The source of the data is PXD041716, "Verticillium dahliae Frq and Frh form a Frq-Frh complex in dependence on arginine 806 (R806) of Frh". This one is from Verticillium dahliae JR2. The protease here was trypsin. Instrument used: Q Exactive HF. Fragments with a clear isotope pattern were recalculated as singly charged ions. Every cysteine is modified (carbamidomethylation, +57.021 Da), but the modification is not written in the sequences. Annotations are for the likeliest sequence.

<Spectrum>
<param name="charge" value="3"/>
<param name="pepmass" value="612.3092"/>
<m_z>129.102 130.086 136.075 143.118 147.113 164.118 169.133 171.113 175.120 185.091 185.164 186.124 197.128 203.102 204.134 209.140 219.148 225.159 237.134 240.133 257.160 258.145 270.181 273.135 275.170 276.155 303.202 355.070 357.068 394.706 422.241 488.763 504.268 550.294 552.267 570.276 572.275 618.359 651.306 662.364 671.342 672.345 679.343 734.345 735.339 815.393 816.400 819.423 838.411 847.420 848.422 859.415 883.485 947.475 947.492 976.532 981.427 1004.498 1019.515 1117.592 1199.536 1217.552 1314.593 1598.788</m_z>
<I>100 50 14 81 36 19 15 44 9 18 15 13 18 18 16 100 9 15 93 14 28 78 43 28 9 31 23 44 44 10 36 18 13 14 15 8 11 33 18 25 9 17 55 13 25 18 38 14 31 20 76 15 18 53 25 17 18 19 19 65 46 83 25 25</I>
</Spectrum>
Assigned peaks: a(2) at 209.14; y(1)-H2O at 129.10; b(2) at 237.13; b(11) at 1217.55; y(2)-NH3 at 258.15; b(6) at 679.34; y(1)-NH3 at 130.09; b(11)-H2O at 1199.54; b(7) at 816.40; y(3) at 422.24; y(1) at 147.11; y(5) at 618.36; y(2)-H2O at 257.16; b(12) at 1314.59; y(14) at 1598.79; y(9) at 1019.52; b(10)(2+) at 552.27; y(7) at 819.42; y(2) at 275.17; y(10)-NH3(2+) at 570.28
Possible identities:
#1 HVVEVDHAESNPVFQK [secure, 99%]
Modifications: none | Monoisotopic mass: 1833.9010 Da | Intensity explained: 45% | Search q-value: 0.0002 | Protein: Clathrin heavy chain (BJF96_g10103, A0A2J8E1J3) | Observed mass: 1833.906 Da | Peptide ends: one end was not made by the enzyme